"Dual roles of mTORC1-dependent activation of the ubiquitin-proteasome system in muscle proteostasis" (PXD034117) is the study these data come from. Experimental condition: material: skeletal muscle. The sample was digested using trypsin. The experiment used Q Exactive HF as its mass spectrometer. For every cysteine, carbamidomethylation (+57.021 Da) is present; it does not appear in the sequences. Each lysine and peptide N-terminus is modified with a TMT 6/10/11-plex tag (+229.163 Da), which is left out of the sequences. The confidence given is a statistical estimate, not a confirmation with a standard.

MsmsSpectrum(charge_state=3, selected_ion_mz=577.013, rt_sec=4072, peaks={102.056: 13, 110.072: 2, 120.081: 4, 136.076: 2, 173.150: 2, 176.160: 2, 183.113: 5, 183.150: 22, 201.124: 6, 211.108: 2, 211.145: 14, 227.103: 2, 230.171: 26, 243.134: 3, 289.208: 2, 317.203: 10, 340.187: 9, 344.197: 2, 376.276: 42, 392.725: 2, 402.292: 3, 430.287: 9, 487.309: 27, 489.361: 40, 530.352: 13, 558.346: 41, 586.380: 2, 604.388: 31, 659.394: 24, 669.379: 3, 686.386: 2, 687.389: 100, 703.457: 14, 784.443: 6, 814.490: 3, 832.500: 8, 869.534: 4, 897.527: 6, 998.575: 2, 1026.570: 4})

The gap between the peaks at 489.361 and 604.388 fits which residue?
Delta = 115.027; match: aspartate (D) (residue mass 115.027).

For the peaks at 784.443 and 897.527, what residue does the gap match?
Measured gap 113.084 versus residue mass 113.084: a match to leucine or isoleucine (L/I).

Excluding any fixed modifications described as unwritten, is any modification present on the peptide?
No modification to report.

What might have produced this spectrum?
SLGAEPLEVDLK 0.99

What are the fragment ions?
687.389 b5+
376.276 y1+
558.346 b4+
489.361 y2+
604.388 y3+
487.309 b3+
230.171 cleaved tag
659.394 a5+
183.150 internal PL-CO
211.145 internal PL
703.457 y4+
530.352 a4+
102.056 E immonium
317.203 b1+
430.287 b2+
340.187 internal EPL
832.500 y5+
784.443 b6+
897.527 b7+
1026.570 b8+
869.534 a7+
402.292 a2+
669.379 b5-H2O+
243.134 internal LE
814.490 y5-H2O+
227.103 internal EP
586.380 y3-H2O+
289.208 a1+
998.575 a8+

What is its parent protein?
NAD(P) transhydrogenase, mitochondrial (Nnt, Q61941), residues 268 to 279.

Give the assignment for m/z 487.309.
The signal at m/z 487.309 is annotated b3+: the first 3 residues (SLG), charge 1+.

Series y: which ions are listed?
y1, y2, y3, y4 and y5.